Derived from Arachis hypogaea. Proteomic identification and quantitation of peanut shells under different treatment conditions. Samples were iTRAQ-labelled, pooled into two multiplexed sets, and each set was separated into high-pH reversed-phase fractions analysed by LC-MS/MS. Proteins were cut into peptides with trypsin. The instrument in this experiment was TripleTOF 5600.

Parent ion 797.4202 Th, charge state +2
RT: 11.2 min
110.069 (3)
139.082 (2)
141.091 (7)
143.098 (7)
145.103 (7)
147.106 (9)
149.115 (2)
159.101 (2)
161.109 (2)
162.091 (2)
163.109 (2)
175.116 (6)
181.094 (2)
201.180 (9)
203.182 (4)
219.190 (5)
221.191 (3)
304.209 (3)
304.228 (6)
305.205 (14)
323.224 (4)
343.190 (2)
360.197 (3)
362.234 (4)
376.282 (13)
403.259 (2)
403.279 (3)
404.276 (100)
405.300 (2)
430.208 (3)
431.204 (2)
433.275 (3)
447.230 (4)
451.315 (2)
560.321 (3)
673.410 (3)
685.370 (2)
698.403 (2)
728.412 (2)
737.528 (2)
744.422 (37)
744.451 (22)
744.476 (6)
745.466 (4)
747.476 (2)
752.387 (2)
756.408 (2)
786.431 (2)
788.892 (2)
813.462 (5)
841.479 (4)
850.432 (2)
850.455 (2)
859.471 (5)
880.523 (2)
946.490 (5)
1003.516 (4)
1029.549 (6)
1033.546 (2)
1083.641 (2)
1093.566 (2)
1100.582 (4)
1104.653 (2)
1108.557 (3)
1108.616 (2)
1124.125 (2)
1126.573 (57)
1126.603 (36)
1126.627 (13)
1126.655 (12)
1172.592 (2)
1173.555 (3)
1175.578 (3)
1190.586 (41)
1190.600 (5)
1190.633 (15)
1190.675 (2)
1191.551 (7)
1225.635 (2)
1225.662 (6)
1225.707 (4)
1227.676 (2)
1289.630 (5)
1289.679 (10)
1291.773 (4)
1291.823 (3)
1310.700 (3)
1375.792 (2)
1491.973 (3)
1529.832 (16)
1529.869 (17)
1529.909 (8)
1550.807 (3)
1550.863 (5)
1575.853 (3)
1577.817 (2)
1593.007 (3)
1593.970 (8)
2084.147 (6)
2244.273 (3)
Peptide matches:
  [+304.2054]-VPM[+15.9949]SN[+0.9840]ALISGQR - confident
Mods: an iTRAQ 8-plex tag on the N-terminus, oxidation on M3 and deamidation on N5
Molecular formula: C60[13C]7H116N19[15N]O22S
Monoisotopic mass: 1592.8499 Da
Precursor mass error: -15.1 ppm
Cleavages seen: 9 of 11
Observed mass: 1592.826 Da
Order not shown by the fragments: P2-M3, G10-Q11
Fragment ions: y1 175.116, y3 360.197, a1 376.282, b1 404.276, y4-NH3 430.208, y4 447.230, y5 560.321, y6 673.410, y7 744.422, b5-CH4SO 786.431, b5 850.432, y8 859.471, y9 946.490, y11-H2O 1172.592, y11-NH3 1173.555, y11 1190.586